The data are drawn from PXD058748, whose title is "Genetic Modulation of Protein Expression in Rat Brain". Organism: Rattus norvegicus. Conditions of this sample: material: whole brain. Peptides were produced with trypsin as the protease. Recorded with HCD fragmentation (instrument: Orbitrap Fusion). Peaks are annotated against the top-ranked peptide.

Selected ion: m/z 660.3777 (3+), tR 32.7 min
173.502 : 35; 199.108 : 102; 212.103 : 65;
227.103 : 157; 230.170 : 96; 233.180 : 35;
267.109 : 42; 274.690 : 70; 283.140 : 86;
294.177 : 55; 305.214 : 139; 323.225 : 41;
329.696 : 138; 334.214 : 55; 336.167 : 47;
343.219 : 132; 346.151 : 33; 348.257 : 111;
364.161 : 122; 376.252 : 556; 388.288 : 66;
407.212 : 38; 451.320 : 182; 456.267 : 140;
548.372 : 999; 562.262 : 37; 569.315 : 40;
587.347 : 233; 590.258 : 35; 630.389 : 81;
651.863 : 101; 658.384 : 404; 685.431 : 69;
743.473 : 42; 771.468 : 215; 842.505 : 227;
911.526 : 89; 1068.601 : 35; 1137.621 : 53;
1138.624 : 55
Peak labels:
199.108 internal-PE-CO
212.103 internal-PN
227.103 internal-PE
267.109 internal-EH
274.690 y2++
283.140 internal-PNA
305.214 whole tag
343.219 y3++
346.151 internal-PEH-H2O
348.257 a1
364.161 internal-PEH
376.252 b1
451.320 y1
456.267 y5++
548.372 y2
569.315 y7++
587.347 b3
590.258 internal-PEPEH
630.389 a4
658.384 b4
685.431 y3
743.473 a5
771.468 b5
842.505 b6
911.526 y5
1068.601 b8
1137.621 y7
1138.624 y7 M+1
Suggested sequence: (tmtpro)-APNALAPEPEHPK(tmtpro) [secure, 99%]
Formula: C77[13C]14H145N19[15N]4O25
Calculated monoisotopic mass: 1978.1133 Da
Error: -1.0 ppm
Matched intensity: 86%
Taxon: Rattus norvegicus
Observed mass: 1978.111 Da